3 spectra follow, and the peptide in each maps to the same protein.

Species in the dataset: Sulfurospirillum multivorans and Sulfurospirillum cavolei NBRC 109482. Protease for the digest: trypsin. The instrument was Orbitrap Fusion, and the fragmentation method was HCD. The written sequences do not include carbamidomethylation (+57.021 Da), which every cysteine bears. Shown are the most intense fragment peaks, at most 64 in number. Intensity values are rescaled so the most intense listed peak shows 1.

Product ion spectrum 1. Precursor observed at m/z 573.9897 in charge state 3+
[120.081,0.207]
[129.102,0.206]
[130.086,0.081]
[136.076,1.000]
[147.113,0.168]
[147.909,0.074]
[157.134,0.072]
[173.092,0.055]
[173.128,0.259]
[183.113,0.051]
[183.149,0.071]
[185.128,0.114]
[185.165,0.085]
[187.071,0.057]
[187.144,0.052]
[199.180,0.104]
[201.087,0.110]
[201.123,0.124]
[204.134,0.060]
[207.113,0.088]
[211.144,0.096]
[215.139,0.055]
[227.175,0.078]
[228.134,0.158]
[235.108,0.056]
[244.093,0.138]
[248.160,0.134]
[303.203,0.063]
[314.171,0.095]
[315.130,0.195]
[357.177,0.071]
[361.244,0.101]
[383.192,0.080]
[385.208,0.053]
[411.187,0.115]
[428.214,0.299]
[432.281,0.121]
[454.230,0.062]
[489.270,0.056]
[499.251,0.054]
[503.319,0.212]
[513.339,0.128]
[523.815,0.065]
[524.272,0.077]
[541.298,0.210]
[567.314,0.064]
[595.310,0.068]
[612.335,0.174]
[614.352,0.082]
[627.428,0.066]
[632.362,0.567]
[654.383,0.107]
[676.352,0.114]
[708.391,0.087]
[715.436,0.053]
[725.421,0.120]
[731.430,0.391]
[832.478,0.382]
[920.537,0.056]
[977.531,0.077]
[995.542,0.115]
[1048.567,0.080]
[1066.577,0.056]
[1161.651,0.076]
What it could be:
1) INEAILAYTVEAALTK | 99%
Assignments: y1-H2O (129.10); y1-NH3 (130.09); Y immonium (136.08); y1 (147.11); internal AI-CO (157.13); internal EA-CO (173.09); internal TV-CO (173.13); internal TV-H2O (183.11); internal AI (185.13); internal LT-CO (187.14); internal IL-CO (199.18); internal EA (201.09); internal TV (201.12); internal AY-CO (207.11); internal LT (215.14); internal IL (227.18); b2 (228.13); internal AY (235.11); internal NE (244.09); y2 (248.16); internal EAI (314.17); internal NEA (315.13); b3 (357.18); y3 (361.24); internal EAAL (385.21); b4-NH3 (411.19); b4 (428.21); y4 (432.28); y9-H2O²⁺ (489.27); y5 (503.32); b5-NH3 (524.27); b5 (541.30); y6-H2O (614.35); y6 (632.36); b6 (654.38); b7-NH3 (708.39); b7 (725.42); y7 (731.43); y8 (832.48); y9-H2O (977.53); y9 (995.54); y10-H2O (1048.57); y10 (1066.58); y11-H2O (1161.65)

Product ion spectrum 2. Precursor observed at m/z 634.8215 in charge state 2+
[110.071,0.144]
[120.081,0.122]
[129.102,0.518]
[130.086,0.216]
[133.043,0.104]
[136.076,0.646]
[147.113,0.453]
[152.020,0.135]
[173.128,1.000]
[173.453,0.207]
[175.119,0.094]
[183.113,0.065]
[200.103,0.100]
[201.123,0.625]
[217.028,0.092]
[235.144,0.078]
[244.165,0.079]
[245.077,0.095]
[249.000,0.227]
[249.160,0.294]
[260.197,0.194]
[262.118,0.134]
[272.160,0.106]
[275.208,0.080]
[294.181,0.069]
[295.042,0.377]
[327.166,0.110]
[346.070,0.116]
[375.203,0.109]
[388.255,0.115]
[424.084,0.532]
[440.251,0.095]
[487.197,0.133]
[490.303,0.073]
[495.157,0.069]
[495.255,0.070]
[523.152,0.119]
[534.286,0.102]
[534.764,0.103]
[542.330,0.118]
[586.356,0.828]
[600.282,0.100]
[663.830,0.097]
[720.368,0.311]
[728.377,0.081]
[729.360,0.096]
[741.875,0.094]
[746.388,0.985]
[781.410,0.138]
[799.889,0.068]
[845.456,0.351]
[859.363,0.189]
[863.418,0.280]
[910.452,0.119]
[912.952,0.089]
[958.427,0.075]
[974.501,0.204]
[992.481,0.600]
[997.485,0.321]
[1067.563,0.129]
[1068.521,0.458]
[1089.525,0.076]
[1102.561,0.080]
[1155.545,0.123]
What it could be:
1) SLASEYDDIKK | 99%
Assignments: y1-H2O (129.10); y1-NH3 (130.09); Y immonium (136.08); y1 (147.11); a2 (173.13); b2-H2O (183.11); b2 (201.12); a3 (244.17); b3 (272.16); y2 (275.21); y9²⁺ (534.76); y6 (781.41); y7 (910.45); y8 (997.49); y9 (1068.52)

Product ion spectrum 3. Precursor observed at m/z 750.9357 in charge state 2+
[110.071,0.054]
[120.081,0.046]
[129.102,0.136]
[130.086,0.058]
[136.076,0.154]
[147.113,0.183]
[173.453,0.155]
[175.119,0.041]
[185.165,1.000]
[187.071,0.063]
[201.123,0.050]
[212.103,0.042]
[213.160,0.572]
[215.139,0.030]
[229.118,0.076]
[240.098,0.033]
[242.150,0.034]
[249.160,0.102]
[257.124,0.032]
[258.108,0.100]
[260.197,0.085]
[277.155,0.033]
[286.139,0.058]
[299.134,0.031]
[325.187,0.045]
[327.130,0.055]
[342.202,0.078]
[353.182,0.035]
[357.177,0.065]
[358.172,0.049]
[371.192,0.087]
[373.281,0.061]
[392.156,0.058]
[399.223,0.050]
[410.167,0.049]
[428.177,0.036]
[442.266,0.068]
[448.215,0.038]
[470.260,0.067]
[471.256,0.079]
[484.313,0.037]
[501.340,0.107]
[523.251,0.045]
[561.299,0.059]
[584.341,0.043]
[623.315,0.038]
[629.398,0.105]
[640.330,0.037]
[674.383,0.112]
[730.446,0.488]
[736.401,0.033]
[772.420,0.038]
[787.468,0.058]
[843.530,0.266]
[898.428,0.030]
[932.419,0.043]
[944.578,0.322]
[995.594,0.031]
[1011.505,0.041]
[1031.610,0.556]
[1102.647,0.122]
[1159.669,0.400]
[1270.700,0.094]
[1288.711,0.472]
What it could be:
1) LVEGASTITQQLIK | 99%
Assignments: y1-H2O (129.10); y1-NH3 (130.09); y1 (147.11); a2 (185.17); internal EG (187.07); internal VE-CO (201.12); b2 (213.16); internal TI (215.14); internal VE (229.12); internal EGA-H2O (240.10); internal QL (242.15); internal QQ (257.12); internal EGA (258.11); y2 (260.20); internal VEG (286.14); b3 (342.20); internal VEGA (357.18); internal TQQ (358.17); y3 (373.28); b4 (399.22); a5 (442.27); b5 (470.26); internal ITQQ (471.26); y4-NH3 (484.31); y4 (501.34); y5 (629.40); b7-H2O (640.33); y6 (730.45); y7 (843.53); y8 (944.58); y9 (1031.61); y10 (1102.65); y11 (1159.67); y12-H2O (1270.70); y12 (1288.71)

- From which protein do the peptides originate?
  Peptidoglycan glycosyltransferase (SMUL_2303, A0AA86AQ06, Sulfurospirillum multivorans).

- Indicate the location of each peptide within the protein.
  LVEGASTITQQLIK (109-122), INEAILAYTVEAALTK (136-151), SLASEYDDIKK (265-275).

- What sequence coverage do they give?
  The covered part amounts to 41 of 641 residues (6%).